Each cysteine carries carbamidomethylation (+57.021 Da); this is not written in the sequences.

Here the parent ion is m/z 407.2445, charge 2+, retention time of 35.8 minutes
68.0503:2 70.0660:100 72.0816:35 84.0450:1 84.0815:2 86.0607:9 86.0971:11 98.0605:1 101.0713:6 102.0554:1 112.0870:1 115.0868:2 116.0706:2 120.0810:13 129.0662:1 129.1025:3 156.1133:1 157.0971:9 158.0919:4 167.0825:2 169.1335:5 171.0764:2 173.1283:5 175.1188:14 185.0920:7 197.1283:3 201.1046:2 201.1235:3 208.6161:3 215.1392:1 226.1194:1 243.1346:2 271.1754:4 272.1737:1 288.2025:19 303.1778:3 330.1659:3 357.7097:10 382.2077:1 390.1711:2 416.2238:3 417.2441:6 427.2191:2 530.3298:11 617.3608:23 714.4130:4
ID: VPSIELR
Reliability: almost certain, 99%
Mods: none
Elemental formula: C36H64N10O11
Matched intensity: 82%
Bonds covered: 6 of 6
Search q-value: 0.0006
Residues whose order the peaks leave open: none
Identified fragments:
y1 175.1188
y2 288.2025
y3 417.2441
y4 530.3298
y5 617.3608
y6 714.4130
y6^2 357.7097
b2 197.1283
y1-NH3 158.0919
y2-NH3 271.1754
a2 169.1335
int PS-CO 157.0971
int PS-H2O 167.0825
int SI-CO 173.1283
int PS 185.0920
int SI 201.1235
int IE-CO 215.1392
int IE 243.1346
int SIE 330.1659
int PSIE 427.2191
imm P 70.0660
imm V 72.0816
imm E-H2O 84.0450
imm L/I 86.0971
imm E 102.0554
imm R-NH3 112.0870

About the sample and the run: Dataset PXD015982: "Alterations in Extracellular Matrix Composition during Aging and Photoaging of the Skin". The biological material was derived from Homo sapiens. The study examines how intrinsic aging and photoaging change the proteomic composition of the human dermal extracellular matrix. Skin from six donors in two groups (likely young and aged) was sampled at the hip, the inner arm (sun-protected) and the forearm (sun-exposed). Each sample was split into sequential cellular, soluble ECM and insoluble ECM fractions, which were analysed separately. The proteins were cleaved with trypsin. For these measurements the instrument was LTQ Orbitrap Velos.